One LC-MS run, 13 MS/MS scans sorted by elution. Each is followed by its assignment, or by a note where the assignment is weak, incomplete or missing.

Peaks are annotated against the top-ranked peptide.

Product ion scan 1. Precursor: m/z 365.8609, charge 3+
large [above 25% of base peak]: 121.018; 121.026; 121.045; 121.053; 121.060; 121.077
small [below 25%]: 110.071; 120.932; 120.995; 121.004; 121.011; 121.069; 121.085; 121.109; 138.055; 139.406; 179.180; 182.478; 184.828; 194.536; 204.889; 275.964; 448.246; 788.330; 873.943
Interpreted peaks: none made
Matches: no reliable match

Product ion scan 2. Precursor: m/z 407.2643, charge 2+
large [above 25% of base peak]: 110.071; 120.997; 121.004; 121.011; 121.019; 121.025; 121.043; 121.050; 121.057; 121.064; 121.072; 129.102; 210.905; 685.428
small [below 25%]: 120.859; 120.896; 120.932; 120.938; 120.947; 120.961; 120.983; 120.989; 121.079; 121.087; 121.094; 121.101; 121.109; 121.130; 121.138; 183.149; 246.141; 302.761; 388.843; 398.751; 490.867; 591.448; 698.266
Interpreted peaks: none made
Matches: unknown

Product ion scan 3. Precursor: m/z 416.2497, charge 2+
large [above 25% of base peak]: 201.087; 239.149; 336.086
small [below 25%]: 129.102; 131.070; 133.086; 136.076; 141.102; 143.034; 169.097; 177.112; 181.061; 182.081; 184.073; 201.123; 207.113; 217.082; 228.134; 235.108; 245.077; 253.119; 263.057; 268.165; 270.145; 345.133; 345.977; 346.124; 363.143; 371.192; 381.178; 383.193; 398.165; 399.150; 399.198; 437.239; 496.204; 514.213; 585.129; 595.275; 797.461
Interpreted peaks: none made
Matches: no reliable match

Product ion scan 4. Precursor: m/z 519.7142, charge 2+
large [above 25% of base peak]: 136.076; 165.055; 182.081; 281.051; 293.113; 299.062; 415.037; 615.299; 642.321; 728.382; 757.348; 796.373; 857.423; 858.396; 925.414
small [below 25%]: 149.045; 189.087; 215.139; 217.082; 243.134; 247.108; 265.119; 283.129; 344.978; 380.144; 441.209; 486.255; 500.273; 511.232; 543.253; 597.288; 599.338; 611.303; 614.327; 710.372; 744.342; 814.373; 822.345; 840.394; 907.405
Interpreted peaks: none made
Matches: no reliable match

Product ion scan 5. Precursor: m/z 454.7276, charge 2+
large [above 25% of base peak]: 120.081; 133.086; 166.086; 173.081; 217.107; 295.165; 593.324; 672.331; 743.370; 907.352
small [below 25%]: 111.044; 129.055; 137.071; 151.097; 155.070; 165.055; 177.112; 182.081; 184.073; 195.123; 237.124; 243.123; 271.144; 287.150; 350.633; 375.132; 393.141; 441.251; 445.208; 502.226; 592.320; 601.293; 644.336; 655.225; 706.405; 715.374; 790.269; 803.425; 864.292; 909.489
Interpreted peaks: y1 +F at 166.086, y2 +A at 237.124, b4 at 502.226, b5 +V at 601.293, b6 +A at 672.331, b7 +A at 743.370, a6 at 644.336, a7 at 715.374, F immonium at 120.081
Matches:
* SEREVAAF (85%)
* other (15%)
PTMs: none
Share of listed intensity explained: 28%
Species: Homo sapiens

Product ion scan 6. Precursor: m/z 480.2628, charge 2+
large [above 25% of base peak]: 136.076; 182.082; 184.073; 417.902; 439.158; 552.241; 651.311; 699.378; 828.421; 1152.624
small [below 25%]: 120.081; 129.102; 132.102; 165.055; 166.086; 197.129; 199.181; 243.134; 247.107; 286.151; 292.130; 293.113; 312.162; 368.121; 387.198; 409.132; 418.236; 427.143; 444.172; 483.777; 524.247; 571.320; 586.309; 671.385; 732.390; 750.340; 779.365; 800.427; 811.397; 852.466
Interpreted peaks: y1 +L at 132.102, b3 +TER at 387.198, b5 +LA at 571.320, b6 +Q at 699.378, b7 +E at 828.421, y2-18 at 243.134, b7-17 at 811.397, a6 at 671.385, a7 at 800.427
Matches:
* TERLAQEL (85%)
* other (15%)
PTMs: none
Share of listed intensity explained: 26%
Species: Homo sapiens

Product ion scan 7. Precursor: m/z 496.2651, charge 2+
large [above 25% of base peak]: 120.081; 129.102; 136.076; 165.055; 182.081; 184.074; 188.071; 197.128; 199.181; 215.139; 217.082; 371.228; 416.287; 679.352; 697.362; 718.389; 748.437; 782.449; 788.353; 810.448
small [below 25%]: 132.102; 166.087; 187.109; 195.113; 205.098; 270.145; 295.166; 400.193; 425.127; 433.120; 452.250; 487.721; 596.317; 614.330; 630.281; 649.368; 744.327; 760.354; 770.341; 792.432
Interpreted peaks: y1 +Y at 182.081, y2 +L at 295.166, y6 at 748.437, b3 +NER at 400.193, b5 +PV at 596.317, b6 +T at 697.362, b7 +L at 810.448, b6-18 at 679.352, b7-18 at 792.432, a7 at 782.449, Y immonium at 136.076
Matches:
* NERPVTLY (95%)
PTMs: none
Share of listed intensity explained: 39%
Species: Homo sapiens

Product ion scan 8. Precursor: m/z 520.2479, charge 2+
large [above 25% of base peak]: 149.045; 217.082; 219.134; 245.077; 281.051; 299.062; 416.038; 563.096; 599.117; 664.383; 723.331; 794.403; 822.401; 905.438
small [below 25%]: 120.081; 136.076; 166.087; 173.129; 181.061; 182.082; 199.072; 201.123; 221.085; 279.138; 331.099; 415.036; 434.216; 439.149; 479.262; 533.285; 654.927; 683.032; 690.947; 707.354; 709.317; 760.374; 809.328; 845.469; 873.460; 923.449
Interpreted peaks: y6 at 664.383, b2 +DE at 245.077, b7 at 809.328, a2 at 217.082
Matches:
* DEMPQHAVL (55%)
* other (45%)

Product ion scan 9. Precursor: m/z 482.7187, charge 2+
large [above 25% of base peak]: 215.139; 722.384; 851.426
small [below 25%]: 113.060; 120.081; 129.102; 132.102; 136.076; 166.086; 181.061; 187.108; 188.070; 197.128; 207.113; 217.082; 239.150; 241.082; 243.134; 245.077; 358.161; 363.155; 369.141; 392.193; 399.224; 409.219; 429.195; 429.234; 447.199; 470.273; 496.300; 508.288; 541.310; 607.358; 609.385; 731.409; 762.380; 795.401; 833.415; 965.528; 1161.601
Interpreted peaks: none made
Matches: not identified
A peptide near this m/z would explain some peaks: LEDVVRAY (2+), giving b2 at 243.134, b3 at 358.161, y3 at 409.219, y4 at 508.288, y5 at 607.358, y6 at 722.384, y7 at 851.426

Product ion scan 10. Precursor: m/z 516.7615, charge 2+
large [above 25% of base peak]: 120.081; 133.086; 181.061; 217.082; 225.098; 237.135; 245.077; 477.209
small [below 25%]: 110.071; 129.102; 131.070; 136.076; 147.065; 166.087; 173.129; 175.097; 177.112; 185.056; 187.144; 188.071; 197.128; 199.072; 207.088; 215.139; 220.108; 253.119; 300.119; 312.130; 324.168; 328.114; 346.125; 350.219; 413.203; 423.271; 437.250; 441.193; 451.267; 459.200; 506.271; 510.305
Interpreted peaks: none made
Matches: unidentified

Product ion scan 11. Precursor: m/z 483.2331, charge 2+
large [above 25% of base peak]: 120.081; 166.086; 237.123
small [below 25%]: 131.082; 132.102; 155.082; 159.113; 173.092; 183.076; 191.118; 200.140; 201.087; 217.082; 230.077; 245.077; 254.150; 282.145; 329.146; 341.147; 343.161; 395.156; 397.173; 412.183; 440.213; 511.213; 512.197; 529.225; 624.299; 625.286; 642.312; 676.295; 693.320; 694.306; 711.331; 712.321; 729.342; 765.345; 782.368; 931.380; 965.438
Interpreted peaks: y1 +F at 166.086, y2 +A at 237.123, b2 +EA at 201.087, b5 +VDN at 529.225, b6 +L at 642.312, b7 +S at 729.342, b2-18 at 183.076, b3-18 at 282.145, b4-18 at 397.173, b5-18 at 511.213, b5-17 at 512.197, b6-18 at 624.299, b6-17 at 625.286, b7-18 at 711.331, b7-17 at 712.321, b8-18 at 782.368, a2 at 173.092, DN internal at 230.077, VDN internal at 329.146, DNL internal at 343.161, F immonium at 120.081
Matches:
* EAVDNLSAF (90%)
PTMs: none
Share of listed intensity explained: 73%

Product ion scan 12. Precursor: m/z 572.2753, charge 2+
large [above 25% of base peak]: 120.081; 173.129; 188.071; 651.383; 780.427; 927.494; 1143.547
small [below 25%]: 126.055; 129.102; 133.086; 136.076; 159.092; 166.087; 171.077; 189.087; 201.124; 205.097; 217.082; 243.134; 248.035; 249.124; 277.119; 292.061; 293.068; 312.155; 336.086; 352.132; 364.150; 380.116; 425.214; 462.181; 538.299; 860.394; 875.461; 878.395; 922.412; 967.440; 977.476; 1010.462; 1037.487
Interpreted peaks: none made
Matches: no reliable match

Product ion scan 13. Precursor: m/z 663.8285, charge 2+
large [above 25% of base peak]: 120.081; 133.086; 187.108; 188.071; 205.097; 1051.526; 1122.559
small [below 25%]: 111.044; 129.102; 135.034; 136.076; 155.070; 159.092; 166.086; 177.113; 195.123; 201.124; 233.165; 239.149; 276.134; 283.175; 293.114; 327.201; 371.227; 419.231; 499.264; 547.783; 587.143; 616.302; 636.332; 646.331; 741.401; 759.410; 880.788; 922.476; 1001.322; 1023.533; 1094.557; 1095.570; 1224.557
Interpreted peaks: y1 +W at 205.097, y2 +A at 276.134, b4 at 499.264, b5 +F at 646.331, b6 +I at 759.410, b7 +Y at 922.476, b8 +E at 1051.526, b9 +A at 1122.559, b6-18 at 741.401, a8 at 1023.533, a9 at 1094.557, YE internal at 293.114, F immonium at 120.081, Y immonium at 136.076, W immonium at 159.092
Matches:
* ENVRFIYEAW (98%)
PTMs: none
Share of listed intensity explained: 48%
Species: Homo sapiens

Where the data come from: The sample was sourced from Homo sapiens. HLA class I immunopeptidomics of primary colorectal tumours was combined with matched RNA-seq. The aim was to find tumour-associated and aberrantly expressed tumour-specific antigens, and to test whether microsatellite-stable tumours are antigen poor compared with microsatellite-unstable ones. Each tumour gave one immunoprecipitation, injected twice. Experimental condition: material: primary tumor tissue (large intestine); clinical group: colorectal adenocarcinoma; extract: HLA class I peptides (W6/32 immunoprecipitation). Protease: none. These spectra were measured on Orbitrap Ascend.